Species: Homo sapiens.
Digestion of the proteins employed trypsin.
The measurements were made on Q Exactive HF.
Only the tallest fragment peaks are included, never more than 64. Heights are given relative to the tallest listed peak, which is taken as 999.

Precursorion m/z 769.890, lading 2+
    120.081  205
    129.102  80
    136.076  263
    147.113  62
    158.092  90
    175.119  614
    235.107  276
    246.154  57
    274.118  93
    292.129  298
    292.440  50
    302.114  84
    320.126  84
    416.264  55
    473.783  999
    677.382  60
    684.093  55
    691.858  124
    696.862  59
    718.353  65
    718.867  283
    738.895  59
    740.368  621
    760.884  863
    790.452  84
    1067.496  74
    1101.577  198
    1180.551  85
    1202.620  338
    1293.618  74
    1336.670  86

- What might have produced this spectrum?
  1. [Acetyl]-NYTGDRLNFGLAR, probable, 90%

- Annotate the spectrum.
  120.08 is F immonium | 136.08 is Y immonium | 158.09 is y1-NH3 | 175.12 is y1 | 246.15 is y2 | 292.13 is a2 | 302.11 is b2-H2O | 320.13 is b2 | 416.26 is y4 | 473.78 is y8(2+) | 677.38 is y6 | 691.86 is y12(2+) | 760.88 is prec-H2O(2+) | 790.45 is y7 | 1101.58 is y10-NH3 | 1180.55 is b10 | 1202.62 is y11-NH3 | 1293.62 is b11

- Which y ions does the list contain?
  y1, y2, y4, y6, y7, y8 and y12.

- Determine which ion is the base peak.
  The peak at m/z 473.783 is y8(2+): the last 8 residues (RLNFGLAR), charge 2+.

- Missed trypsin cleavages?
  Yes, 1; the enzyme did not cut after R6.

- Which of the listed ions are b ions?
  b2, b10 and b11.